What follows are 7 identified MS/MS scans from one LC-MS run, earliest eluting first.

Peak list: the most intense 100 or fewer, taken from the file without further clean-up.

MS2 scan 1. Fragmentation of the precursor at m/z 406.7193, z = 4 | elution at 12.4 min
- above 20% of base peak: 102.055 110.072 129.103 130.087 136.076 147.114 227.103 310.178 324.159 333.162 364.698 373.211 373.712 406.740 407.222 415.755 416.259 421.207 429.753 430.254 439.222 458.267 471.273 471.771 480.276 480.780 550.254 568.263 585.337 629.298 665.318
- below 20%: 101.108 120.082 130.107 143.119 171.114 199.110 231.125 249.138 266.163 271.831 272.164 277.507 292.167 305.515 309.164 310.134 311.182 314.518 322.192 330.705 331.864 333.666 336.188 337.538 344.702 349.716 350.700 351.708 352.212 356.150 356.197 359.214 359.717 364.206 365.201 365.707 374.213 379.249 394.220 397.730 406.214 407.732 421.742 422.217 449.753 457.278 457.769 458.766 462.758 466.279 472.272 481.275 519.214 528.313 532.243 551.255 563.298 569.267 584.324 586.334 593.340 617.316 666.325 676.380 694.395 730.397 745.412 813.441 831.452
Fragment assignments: y1 +K 147.114 | y2 +Y 310.178 | y3 +E 439.222 | y4 +E 568.263 | y5 +P 665.318 | y5 2+ 333.162 | b2 +KH 266.163 | b3 +L 379.249 | b6 2+ +ATH 344.702 | b7 +G 745.412 | b7 2+ 373.211 | b8 2+ +L 429.753 | b9 2+ +T 480.276 | y1-H2O 129.103 | y1-NH3 130.087 | y2-H2O 292.167 | y3-H2O 421.207 | y4-H2O 550.254 | y5-H2O 2+ 324.159 | b2-NH3 249.138 | b6-NH3 2+ 336.188 | b7-H2O 2+ 364.206 | b7-NH3 2+ 364.698 | b9-H2O 2+ 471.273 | b11-H2O 2+ 584.324 | a1 101.108 | int. GL-CO 143.119 | int. GL 171.114 | int. TP 199.110 | int. PE 227.103 | int. GLT 272.164 | int. HLA 322.192 | int. PEE 356.150 | int. PEEY 519.214 | E immonium 102.055 | H immonium 110.072 | Y immonium 136.076 | y1-H2O 13C 130.107 | y2 13C 311.182 | y5 2+ 13C 333.666 | b7-NH3 2+ 13C 365.201 | b7 2+ 13C 373.712 | b7 2+ 13C2 374.213 | b8 2+ 13C 430.254 | b9-H2O 2+ 13C 471.771 | b9-H2O 2+ 13C2 472.272 | b9 2+ 13C 480.780 | y4-H2O 13C 551.255 | y4 13C 569.267 | y5 13C 666.325
Likeliest peptide: KHLATHGLTPEEYK
Confidence in the match: very high
Molecular formula: C73H114N20O22
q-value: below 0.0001

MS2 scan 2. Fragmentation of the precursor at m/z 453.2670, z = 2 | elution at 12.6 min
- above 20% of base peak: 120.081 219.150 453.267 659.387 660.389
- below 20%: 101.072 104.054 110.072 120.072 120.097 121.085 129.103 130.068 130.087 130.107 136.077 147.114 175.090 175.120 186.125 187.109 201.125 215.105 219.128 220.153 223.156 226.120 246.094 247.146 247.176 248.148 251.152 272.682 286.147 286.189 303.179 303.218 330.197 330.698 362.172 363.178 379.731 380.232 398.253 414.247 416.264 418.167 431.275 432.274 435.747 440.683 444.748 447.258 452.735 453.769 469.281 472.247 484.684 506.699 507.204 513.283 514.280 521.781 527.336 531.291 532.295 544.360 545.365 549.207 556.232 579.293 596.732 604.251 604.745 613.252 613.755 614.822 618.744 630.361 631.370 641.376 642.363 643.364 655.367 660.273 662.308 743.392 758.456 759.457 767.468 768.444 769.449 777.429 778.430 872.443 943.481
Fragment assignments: y1 +K 147.114 | y2 +R 303.218 | y3 +Q 431.275 | y4 +I 544.360 | y4 2+ 272.682 | y5 +D 659.387 | y5 2+ 330.197 | y6 +V 758.456 | y6 2+ 379.731 | b2 +FV 247.146 | b3 +D 362.172 | y1-H2O 129.103 | y1-NH3 130.087 | y2-NH3 286.189 | y3-NH3 414.247 | y4-NH3 527.336 | y5-H2O 641.376 | y5-NH3 642.363 | a2 219.150 | precursor 2+ 453.267 | int. VD-CO 187.109 | int. VD 215.105 | int. IQR 398.253 | int. DIQR 513.283 | Q immonium 101.072 | F immonium 120.081 | F immonium 13C 121.085 | y1-H2O 13C 130.107 | a2 13C 220.153 | b2 13C 248.148 | y5 2+ 13C 330.698 | b3 13C 363.178 | y6 2+ 13C 380.232 | y3 13C 432.274 | precursor 2+ 13C 453.769 | y4 13C 545.365 | y5-NH3 13C 643.364 | y5 13C 660.389 | y6 13C 759.457
Likeliest peptide: FVDIQRK
Confidence in the match: very high
Molecular formula: C41H68N12O11
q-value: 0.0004

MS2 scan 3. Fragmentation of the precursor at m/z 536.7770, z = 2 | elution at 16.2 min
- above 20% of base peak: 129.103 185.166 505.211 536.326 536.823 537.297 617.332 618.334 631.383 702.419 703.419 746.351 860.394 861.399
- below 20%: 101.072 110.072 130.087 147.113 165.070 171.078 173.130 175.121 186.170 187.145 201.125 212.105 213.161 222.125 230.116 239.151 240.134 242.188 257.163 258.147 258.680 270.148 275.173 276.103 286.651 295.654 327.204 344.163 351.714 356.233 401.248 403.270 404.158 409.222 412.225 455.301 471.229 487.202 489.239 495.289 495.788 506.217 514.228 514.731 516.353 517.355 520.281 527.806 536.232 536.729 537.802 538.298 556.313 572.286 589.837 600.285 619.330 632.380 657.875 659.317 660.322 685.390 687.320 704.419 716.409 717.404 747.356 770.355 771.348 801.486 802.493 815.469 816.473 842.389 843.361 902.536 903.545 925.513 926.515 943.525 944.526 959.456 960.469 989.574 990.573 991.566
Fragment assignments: y1 +R 175.121 | y3 +YA 409.222 | y4 +Y 572.286 | y5 +S 659.317 | y6 +S 746.351 | y7 +N 860.394 | y8 +V 959.456 | b2 +LV 213.161 | b3 +N 327.204 | y7-H2O 842.389 | y7-NH3 843.361 | y8-H2O 2+ 471.229 | a2 185.166 | a2 13C 186.170 | y5 13C 660.322 | y6 13C 747.356 | y7 13C 861.399
Likeliest peptide: LVNSSYYAR
Confidence in the match: very high
Molecular formula: C48H73N13O15
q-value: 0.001
Likely interfering peptide: M[Oxidation]QQTISTVADIKQK (3+, m/z 536.29): y1 147.113 | y2 275.173 | b2 276.103 | y3 403.270 | b4 505.211 | y4 516.353 | y5 631.383 | y6 702.419 | y7 801.486 | y8 902.536 | y9 989.574

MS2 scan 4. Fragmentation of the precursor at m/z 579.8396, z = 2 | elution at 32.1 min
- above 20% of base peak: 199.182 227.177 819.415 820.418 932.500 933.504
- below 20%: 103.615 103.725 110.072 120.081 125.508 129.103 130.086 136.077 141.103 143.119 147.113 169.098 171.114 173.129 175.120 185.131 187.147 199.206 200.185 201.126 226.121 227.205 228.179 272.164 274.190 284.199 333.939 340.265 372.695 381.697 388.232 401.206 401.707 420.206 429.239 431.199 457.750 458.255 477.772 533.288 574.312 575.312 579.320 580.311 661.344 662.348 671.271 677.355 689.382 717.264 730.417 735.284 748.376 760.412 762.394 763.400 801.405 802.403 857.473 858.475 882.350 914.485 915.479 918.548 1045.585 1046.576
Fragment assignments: y1 +R 175.120 | y2 +V 274.190 | y3 +N 388.232 | y4 +W 574.312 | y5 +S 661.344 | y6 +T 762.394 | y6 2+ 381.697 | y7 +G 819.415 | y8 +L 932.500 | y9 +I 1045.585 | b2 +LI 227.177 | b3 +L 340.265 | y6-H2O 2+ 372.695 | y7-H2O 801.405 | y7-H2O 2+ 401.206 | y8-H2O 914.485 | y8-H2O 2+ 457.750 | a2 199.182 | int. LG-CO 143.119 | int. LG 171.114 | int. LGT 272.164 | int. ILG 284.199 | a2 13C 200.185 | b2 13C 228.179 | y7-H2O 2+ 13C 401.707 | y8-H2O 2+ 13C 458.255 | y4 13C 575.312 | y5 13C 662.348 | y6 13C 763.400 | y7-H2O 13C 802.403 | y7 13C 820.418 | y8 13C 933.504
Likeliest peptide: LILGTSWNVR
Confidence in the match: very high
Molecular formula: C53H87N15O14
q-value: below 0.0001
Likely interfering peptide: HM[Oxidation]ESSFFPAGVIMNR (3+, m/z 580.28): y3 420.206 | y4 533.288 | y6 689.382 | b6 735.284 | y7 760.412 | y8 857.473 | b7 882.350

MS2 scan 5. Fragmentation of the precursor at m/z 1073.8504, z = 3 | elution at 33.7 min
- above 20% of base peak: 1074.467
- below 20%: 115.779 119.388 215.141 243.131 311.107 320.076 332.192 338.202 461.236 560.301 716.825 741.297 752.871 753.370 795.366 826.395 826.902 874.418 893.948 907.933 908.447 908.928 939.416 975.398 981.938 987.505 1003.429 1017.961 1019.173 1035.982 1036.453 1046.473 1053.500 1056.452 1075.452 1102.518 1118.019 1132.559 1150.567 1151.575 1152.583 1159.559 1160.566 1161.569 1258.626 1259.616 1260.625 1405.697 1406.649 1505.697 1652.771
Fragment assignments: y3 +NAK 332.192 | y4 +E 461.236 | y5 +V 560.301 | y8 +NEA 874.418 | y9 +I 987.505 | y10 +D 1102.518 | y11 +G 1159.559 | y12 +V 1258.626 | b2 +EI 243.131 | b8 908.447 | b10 +EL 1150.567 | b14 2+ 752.871 | b15 2+ +F 826.395 | b16 2+ +Y 907.933 | b3-H2O 338.202 | b10-H2O 1132.559 | a2 215.141 | int. YM[Oxidation] 311.107 | b14 2+ 13C 753.370 | b15 2+ 13C 826.902 | b10 13C 1151.575 | b10 13C2 1152.583 | y11 13C 1160.566 | y11 13C2 1161.569
Likeliest peptide: EIIDGKHDELPEGAFYM[Oxidation]VGDINEAVENAK
Confidence in the match: very high
Molecular formula: C140H215N35O50S
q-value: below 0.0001

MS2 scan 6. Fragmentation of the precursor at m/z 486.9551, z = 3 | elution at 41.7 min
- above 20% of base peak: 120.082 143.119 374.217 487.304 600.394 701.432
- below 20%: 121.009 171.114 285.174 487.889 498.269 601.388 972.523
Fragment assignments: y3 +QAR 374.217 | y5 +LL 600.394 | y6 +T 701.432 | b2 +AV 171.114 | b5 +QQA 498.269 | a2 143.119 | F immonium 120.082
Likeliest peptide: AVQQAFLTLLQAR
Confidence in the match: high
Molecular formula: C66H111N19O18
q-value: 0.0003

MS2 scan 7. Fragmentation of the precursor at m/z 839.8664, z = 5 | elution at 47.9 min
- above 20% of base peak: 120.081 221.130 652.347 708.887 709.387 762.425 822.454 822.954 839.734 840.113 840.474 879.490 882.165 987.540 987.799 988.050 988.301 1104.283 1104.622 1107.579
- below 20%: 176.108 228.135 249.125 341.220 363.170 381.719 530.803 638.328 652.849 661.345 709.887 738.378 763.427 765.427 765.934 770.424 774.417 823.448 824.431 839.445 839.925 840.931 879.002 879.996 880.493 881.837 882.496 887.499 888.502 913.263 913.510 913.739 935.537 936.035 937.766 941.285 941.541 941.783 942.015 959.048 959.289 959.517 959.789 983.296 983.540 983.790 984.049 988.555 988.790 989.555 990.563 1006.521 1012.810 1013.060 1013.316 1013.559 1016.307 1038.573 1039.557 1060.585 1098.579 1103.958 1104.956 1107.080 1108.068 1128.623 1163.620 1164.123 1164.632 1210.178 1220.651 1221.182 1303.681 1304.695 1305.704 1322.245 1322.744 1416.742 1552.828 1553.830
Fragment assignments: y6 762.425 | y6 2+ 381.719 | y10 1060.585 | y10 2+ 530.803 | y12 +NE 1303.681 | y12 2+ 652.347 | y13 2+ +L 708.887 | y14 2+ +I 765.427 | y15 2+ +N 822.454 | y16 2+ +I 879.002 | y17 2+ +L 935.537 | y24 2+ 1322.245 | y24 3+ 881.837 | y29 3+ 1038.573 | y31 3+ +PV 1103.958 | b2 +FT 249.125 | b3 +N 363.170 | b15 1552.828 | b21 2+ 1107.080 | b21 3+ 738.378 | b22 2+ +I 1163.620 | b21-NH3 2+ 1098.579 | a2 221.130 | int. NI 228.135 | int. NIL 341.220 | F immonium 120.081 | y12 2+ 13C 652.849 | y13 2+ 13C 709.387 | y13 2+ 13C2 709.887 | y6 13C 763.427 | y14 2+ 13C 765.934 | y15 2+ 13C 822.954 | y24 3+ 13C 882.165 | y24 3+ 13C2 882.496 | y17 2+ 13C 936.035 | y31 3+ 13C 1104.283 | y31 3+ 13C2 1104.622 | y31 3+ 13C3 1104.956 | b21 2+ 13C 1107.579 | b22 2+ 13C 1164.123 | b22 2+ 13C2 1164.632 | y12 13C 1304.695 | y12 13C2 1305.704 | y24 2+ 13C 1322.744 | b15 13C 1553.830
Likeliest peptide: FTNALTTHPVTGQALPKYGTNILINILNEAGGLPTKNFR
Confidence in the match: high
Molecular formula: C190H304N52O55
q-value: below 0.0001

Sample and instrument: Mid-exponential cells pelleted, sonicated, reduced (DTT), urea-denatured, acrylamide-alkylated, protein aggregation capture on magnetic beads, on-bead trypsin digestion, C8 cleanup; label-free nLC-MS/MS on Orbitrap Exploris 480. Sample details: material: cells; genotype: wild type; treatment: electron donor: methanol; dose: 20 mM; medium: sulfate basal medium with cobalt and vitamin B12; time: mid-exponential phase. The enzyme used for digestion was trypsin. Instrument: Orbitrap Exploris 480; fragmentation: HCD.